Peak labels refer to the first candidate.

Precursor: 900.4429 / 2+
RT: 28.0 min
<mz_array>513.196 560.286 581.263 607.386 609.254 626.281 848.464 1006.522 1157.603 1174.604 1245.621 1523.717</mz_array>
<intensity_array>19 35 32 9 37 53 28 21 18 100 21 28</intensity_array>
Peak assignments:
- y8, 848.464
- y10 +TG, 1006.522
- y12 +PA, 1174.604
- y13 +A, 1245.621
- y15 +DY, 1523.717
- b5, 626.281
- int. YDYA, 513.196
First choice: LYDYAPATGASTAEITR, 90%
Formula: C79H122N20O28
Calculated monoisotopic mass: 1798.8737 Da
Matched intensity: 68%
Cleavages seen: 5 of 16
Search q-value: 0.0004
Measured neutral mass: 1798.871 Da

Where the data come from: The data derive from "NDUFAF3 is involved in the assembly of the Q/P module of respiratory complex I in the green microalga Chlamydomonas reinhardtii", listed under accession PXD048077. The sample under study is from Chlamydomonas reinhardtii. The study asks how mitochondrial complex I, including the ferredoxin bridge and carbonic anhydrase domain, is assembled in Chlamydomonas reinhardtii, focusing on the assembly factor NDUFAF3. Mitochondria from a strain with C-terminally 3xFLAG-tagged NDUFAF3 were used for anti-FLAG immunoprecipitations, compared with wild-type mitochondria. Protein G immunoprecipitations with or without TYKY antibodies were also run, and interacting proteins were identified by mass spectrometry. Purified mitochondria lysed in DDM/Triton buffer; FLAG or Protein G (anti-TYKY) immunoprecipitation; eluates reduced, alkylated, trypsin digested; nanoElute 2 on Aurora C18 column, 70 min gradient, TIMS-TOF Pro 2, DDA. The proteins underwent trypsin digestion. The peptides were measured on Q Exactive.